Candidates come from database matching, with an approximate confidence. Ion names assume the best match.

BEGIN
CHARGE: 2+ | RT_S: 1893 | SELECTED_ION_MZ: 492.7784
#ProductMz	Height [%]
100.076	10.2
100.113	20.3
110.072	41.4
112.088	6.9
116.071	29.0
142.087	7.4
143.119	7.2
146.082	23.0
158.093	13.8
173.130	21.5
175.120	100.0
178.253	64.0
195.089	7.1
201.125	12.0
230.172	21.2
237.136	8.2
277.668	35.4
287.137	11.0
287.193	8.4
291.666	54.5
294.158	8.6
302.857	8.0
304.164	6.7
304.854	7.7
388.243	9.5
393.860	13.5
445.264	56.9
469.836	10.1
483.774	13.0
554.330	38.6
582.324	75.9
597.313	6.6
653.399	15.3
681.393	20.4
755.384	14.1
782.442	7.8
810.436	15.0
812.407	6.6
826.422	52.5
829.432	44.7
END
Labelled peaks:
175.120,y1
304.164,y2
597.313,y5
287.193,b1
388.243,b2
445.264,b3
582.324,b4
291.666,b4++
681.393,b5
810.436,b6
158.093,y1-NH3
287.137,y2-NH3
554.330,a4
653.399,a5
782.442,a6
483.774,prec-H2O++
195.089,GH internal
237.136,HV internal
294.158,GHV internal
110.072,Imm-H
112.088,Imm-R-NH3
230.172,whole tag
Best match: (tmt)-GTGHVER
Reliability: 99%
Could also be: none
Mods: a TMT 6/10/11-plex tag on the N-terminus; Molecular formula: C38[13C]4H70N13[15N]O13; Monoisotopic mass: 983.5351 Da; Error: +7.2 ppm; Share of listed intensity explained: 59%; Protein match: Efflux transporter, RND family, MFP subunit (Dhaf_3233, B8G1J9); Residues: 236-242

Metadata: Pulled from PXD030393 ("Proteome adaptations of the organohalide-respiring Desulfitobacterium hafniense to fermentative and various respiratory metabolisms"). The sample analysed here came from Desulfitobacterium hafniense DCB-2. Sample details: strain: DCB-2; material: cells; extract: OFF-Gel peptide fraction; fraction: 10. Protease: trypsin. For these measurements the instrument was Orbitrap Fusion Lumos and fragmentation was done by HCD.